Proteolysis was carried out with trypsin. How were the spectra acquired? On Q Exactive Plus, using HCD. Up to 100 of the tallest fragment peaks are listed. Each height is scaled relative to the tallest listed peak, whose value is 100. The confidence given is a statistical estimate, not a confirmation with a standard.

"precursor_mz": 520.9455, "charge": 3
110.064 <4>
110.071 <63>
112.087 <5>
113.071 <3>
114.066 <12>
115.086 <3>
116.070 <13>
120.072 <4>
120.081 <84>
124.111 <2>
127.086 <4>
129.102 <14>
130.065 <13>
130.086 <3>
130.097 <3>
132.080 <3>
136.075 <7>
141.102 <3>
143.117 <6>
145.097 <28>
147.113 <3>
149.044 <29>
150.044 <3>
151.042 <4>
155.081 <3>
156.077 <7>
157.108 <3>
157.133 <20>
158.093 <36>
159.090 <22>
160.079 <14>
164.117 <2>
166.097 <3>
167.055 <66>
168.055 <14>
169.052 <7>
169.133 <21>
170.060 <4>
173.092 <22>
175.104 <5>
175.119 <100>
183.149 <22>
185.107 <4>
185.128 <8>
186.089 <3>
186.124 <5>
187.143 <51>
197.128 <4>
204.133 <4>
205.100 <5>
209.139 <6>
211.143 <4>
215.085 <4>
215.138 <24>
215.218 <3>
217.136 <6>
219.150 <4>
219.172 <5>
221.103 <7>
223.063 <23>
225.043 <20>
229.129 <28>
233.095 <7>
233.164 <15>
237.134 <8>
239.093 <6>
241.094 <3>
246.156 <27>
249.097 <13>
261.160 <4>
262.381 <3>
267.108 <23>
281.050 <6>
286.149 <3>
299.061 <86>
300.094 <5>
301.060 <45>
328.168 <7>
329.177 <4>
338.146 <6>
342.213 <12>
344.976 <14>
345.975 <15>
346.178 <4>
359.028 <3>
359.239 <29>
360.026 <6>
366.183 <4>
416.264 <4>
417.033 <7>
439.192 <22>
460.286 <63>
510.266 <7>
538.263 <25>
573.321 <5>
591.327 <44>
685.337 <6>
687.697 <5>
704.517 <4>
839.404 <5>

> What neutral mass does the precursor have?
1559.815 Da, obtained as 3 × (m/z − 1.00728).

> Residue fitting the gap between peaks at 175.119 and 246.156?
gap=71.037; residue=alanine (A); residue mass=71.037

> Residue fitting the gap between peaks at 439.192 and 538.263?
The observed gap, 99.071, agrees with the residue mass of valine (V), 99.068.

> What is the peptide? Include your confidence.
TAEHVFATLMTLAR
Match confidence: very strong, 99%

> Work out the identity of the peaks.
175.119 = y1; 120.081 = Imm-F; 460.286 = y4; 110.071 = Imm-H; 187.143 = int. TL-CO; 591.327 = y5; 158.093 = y1-NH3; 359.239 = y3; 229.129 = y2-NH3; 145.097 = a2; 246.156 = y2; 538.263 = b5; 215.138 = int. TL; 267.108 = int. EH; 439.192 = b4; 173.092 = b2; 157.133 = int. LA-CO; 249.097 = int. EH-H2O; 342.213 = y3-NH3; 237.134 = int. HV; 185.128 = int. LA; 328.168 = int. TLM-H2O; 510.266 = a5; 233.095 = int. MT; 209.139 = int. HV-CO; 338.146 = int. AEH; 205.100 = int. MT-CO; 839.404 = b8-H2O; 573.321 = y5-H2O; 112.087 = Imm-R-NH3; 215.085 = int. MT-H2O; 197.128 = int. TL-H2O; 346.178 = int. TLM; 155.081 = b2-H2O; 157.108 = y1-H2O

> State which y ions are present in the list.
y1, y2, y3, y4 and y5.

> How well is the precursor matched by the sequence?
Since the calculated m/z is 520.9449, the error works out to +1.1 ppm.

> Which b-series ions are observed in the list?
b2, b4 and b5.